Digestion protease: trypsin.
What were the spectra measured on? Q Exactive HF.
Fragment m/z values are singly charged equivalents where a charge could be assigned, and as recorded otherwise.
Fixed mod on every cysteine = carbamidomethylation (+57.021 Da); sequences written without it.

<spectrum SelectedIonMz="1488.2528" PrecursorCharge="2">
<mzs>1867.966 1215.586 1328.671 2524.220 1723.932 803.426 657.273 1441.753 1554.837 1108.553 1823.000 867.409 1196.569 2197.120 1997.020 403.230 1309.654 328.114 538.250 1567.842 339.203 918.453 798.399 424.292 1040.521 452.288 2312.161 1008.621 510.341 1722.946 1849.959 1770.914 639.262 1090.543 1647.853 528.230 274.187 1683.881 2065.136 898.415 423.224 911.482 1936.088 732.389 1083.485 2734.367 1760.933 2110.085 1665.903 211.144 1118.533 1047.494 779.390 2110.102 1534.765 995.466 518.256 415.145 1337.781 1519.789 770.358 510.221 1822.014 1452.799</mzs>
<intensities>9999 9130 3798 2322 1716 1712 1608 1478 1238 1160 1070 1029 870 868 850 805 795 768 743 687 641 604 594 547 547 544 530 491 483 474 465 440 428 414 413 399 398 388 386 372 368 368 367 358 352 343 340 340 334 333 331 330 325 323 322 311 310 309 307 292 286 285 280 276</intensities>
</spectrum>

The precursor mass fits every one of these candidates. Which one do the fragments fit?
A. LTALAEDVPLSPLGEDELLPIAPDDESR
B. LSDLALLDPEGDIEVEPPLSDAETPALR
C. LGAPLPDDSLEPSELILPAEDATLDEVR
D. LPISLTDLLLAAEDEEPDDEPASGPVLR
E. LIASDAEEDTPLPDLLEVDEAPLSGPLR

LGAPLPDDSLEPSELILPAEDATLDEVR, candidate C. Matched b and y ions by option: 0 for A, 0 for B, 28 for C, 4 for D and 0 for E.

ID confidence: 0.99
Interpreted peaks: 274.187 (y2) | 403.230 (y3) | 518.256 (y4) | 732.389 (y6) | 803.426 (y7) | 918.453 (y8) | 1047.494 (y9) | 1118.533 (y10) | 1215.586 (y11) | 1328.671 (y12) | 1441.753 (y13) | 1554.837 (y14) | 1683.881 (y15) | 1770.914 (y16) | 1867.966 (y17) | 1997.020 (y18) | 2110.085 (y19) | 2197.120 (y20) | 2312.161 (y21) | 2524.220 (y23) | 2734.367 (y25) | 339.203 (b4) | 452.288 (b5) | 779.390 (b8) | 1108.553 (b11) | 1534.765 (b15) | 1647.853 (b16) | 1760.933 (b17) | 1849.959 (y17-H2O) | 1090.543 (b11-H2O) | 424.292 (a5) | 211.144 (int. PL) | 328.114 (int. PDD) | 415.145 (int. PDDS) | 423.224 (int. PLPD) | 528.230 (int. PDDSL) | 538.250 (int. PLPDD) | 657.273 (int. PDDSLE)